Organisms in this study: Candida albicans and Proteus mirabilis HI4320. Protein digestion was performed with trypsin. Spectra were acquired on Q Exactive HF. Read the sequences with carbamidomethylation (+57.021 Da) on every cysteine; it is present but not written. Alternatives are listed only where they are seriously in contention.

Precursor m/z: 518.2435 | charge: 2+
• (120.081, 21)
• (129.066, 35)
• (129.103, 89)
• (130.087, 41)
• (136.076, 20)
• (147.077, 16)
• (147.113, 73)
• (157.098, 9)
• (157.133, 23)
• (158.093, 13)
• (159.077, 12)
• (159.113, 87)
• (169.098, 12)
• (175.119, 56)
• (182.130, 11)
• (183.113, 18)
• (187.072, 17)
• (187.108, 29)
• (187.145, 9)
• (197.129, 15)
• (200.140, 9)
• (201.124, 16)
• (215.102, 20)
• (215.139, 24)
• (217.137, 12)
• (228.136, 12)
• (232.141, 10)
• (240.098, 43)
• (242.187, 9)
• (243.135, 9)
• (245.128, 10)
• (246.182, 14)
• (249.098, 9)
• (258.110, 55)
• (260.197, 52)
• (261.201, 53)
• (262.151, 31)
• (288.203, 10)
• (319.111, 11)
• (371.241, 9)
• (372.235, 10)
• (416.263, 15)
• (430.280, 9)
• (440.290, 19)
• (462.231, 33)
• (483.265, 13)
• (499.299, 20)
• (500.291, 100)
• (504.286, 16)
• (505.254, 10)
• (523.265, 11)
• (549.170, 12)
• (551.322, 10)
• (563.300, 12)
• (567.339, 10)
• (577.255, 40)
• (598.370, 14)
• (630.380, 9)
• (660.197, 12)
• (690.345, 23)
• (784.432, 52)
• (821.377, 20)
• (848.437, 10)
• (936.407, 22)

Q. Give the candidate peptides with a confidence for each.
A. VDMLDAESR
Probability: 0.99
Other contenders: none

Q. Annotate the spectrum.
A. 175.119 is y_1, 262.151 is y_2, 462.231 is y_4, 577.255 is y_5, 690.345 is y_6, 821.377 is y_7, 936.407 is y_8, 215.102 is b_2, 158.093 is y_1-NH3, 245.128 is y_2-NH3, 187.108 is a_2

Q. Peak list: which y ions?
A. y1, y2, y4, y5, y6, y7 and y8.

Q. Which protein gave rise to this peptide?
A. Small ribosomal subunit biogenesis GTPase RsgA (rsgA, B4F1Z6, Proteus mirabilis), residues 164 to 172.